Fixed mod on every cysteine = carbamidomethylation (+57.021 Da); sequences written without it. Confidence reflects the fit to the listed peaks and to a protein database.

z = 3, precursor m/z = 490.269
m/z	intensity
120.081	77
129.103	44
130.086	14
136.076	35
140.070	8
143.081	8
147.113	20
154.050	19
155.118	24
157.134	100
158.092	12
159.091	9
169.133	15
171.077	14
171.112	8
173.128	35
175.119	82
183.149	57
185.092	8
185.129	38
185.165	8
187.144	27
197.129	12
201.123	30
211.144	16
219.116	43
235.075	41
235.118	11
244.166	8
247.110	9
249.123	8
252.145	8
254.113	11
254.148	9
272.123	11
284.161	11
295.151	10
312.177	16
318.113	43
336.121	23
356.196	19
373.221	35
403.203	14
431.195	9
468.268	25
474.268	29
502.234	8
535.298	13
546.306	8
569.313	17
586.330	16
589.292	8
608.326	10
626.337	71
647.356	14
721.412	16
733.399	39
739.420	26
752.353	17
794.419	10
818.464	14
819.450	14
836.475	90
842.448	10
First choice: ALSM[+15.9949]TIPLGTGVHR, probability 99%
Calculated mass: 1467.7868 Da
Cleavages seen: 8 of 13
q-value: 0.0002
From protein: Meso-diaminopimelate D-dehydrogenase (PMI0150, B4EU88)
Position in protein: 167-180
Cleavage: one end was not made by the enzyme
Order taken from the database: A1-L2, S3-I6, G11-V12
Ion assignments: a2 = 157.134, y8 = 836.475, y1 = 175.119, y6 = 626.337, internal-SM[+15.9949]T-H2O = 318.113, b2 = 185.129, y7 = 739.420, y4 = 468.268, internal-SM[+15.9949]T = 336.121, y5 = 569.313, y7-H2O = 721.412, y2 = 312.177, y8-H2O = 818.464, y8-NH3 = 819.450, y1-NH3 = 158.092, y2-NH3 = 295.151, y6-H2O = 608.326, b3-H2O = 254.148, a3 = 244.166, b5-H2O = 502.234

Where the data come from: Species listed for the study: Candida albicans and Proteus mirabilis HI4320. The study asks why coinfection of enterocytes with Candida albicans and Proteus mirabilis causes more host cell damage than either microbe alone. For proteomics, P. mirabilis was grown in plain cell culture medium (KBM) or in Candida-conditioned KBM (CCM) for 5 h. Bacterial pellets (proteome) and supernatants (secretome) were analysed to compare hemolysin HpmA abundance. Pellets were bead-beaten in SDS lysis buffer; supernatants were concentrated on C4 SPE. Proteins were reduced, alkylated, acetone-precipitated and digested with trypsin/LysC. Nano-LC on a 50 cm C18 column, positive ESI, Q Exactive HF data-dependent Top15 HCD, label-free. Sample details: strain: HI4320; medium: KBM cell culture medium; treatment: none (unconditioned medium); time: 5 h. Enzyme: trypsin. These spectra were measured on Q Exactive HF.